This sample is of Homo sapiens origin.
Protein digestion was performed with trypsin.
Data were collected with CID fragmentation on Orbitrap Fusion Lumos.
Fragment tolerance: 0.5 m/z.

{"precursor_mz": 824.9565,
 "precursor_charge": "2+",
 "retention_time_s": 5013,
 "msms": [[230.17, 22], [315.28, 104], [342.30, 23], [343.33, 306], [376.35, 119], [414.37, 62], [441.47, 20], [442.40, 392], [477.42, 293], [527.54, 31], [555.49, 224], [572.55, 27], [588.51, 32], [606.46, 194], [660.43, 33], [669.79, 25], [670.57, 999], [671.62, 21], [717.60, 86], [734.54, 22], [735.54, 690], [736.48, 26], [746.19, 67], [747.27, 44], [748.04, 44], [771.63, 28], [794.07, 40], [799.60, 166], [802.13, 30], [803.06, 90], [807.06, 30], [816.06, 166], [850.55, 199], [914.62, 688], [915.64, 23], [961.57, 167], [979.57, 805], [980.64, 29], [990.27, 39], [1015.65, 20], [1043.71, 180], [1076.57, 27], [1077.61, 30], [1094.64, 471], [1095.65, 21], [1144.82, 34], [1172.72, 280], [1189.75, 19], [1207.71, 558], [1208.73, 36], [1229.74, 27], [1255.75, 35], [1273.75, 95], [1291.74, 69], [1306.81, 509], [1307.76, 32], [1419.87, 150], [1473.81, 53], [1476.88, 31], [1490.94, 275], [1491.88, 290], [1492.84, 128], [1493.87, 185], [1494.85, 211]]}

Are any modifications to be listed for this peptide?
Yes, it carries a TMT 6/10/11-plex tag on the N-terminus and a TMT 6/10/11-plex tag on K10.

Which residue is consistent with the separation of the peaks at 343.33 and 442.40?
The observed gap, 99.07, agrees with the residue mass of valine (V), 99.07.

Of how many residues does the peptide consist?
It contains 10 residues.

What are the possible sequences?
[+229.1629]-LVLDEDEETK[+229.1629]
P(correct): 99%

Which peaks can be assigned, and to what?
ion	m/z
y1	376.35
y2	477.42
y3	606.46
y4	735.54
y5	850.55
y6	979.57
y7	1094.64
y8	1207.71
y9	1306.81
b1	343.33
b2	442.40
b3	555.49
b4	670.57
b5	799.60
b6	914.62
b7	1043.71
b8	1172.72
b9	1273.75
y3-H2O	588.51
y4-H2O	717.60
y6-H2O	961.57
y7-H2O	1076.57
y7-NH3	1077.61
y8-H2O	1189.75
b9-H2O	1255.75
a1	315.28
a2	414.37
a3	527.54
a5	771.63
a7	1015.65
prec-H2O^2	816.06
b4+i	671.62
y4+i	736.48
b6+i	915.64
y6+i	980.64
y7+i	1095.65
y8+i	1208.73
y9+i	1307.76

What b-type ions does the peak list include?
b1, b2, b3, b4, b5, b6, b7, b8 and b9.

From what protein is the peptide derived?
Transcriptional regulator ATRX (ATRX, P46100), residues 1537 to 1546.

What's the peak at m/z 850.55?
The peak at m/z 850.55 is y5: the last 5 residues (DEETK), charge 1+.

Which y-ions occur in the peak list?
y1, y2, y3, y4, y5, y6, y7, y8 and y9.